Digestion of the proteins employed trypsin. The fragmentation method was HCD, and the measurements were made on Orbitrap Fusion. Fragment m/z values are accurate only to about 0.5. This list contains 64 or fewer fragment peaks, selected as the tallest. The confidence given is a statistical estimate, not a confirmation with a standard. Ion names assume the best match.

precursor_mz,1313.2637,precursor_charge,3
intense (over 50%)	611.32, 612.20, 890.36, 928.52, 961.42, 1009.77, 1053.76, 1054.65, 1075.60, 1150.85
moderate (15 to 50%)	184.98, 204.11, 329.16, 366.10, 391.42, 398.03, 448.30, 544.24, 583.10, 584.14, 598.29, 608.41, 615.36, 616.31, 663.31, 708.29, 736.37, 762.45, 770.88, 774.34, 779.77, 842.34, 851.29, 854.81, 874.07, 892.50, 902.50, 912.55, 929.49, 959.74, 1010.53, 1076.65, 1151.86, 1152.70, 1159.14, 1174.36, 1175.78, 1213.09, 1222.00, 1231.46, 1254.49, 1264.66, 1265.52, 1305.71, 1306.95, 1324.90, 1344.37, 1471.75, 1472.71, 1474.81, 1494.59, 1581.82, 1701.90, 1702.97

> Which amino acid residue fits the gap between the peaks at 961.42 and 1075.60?
The gap comes to 114.18. The residue that fits is asparagine (N), residue mass 114.04.

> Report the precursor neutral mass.
(m/z − 1.00728) × 3 = 3936.769 Da.

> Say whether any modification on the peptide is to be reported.
No, there is none to report.

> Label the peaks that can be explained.
y3 +GPR: 329.16
y5 +SQ: 544.24
y6 +A: 615.36
y7 +F: 762.45
y8 +Q: 890.36
y9 +A: 961.42
y10 +N: 1075.60
y11 +V: 1174.36
y12 +M: 1305.71
b3 +AYR: 391.42
b4 +G: 448.30
b5 +Y: 611.32
b6 +P: 708.29
b12: 1471.75
b12++: 736.37
b13++ +S: 779.77
y6-NH3: 598.29
y19++ or b17++: 1009.77
y10 isotope: 1076.65
b12 isotope: 1472.71

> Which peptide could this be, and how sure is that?
AYRGYPPMEQMFSFSQPSVNEDAMVNAQFASQGPR, 99%

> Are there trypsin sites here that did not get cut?
1 found, after R3.

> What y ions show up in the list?
y3, y5, y6, y7, y8, y9, y10, y11 and y12.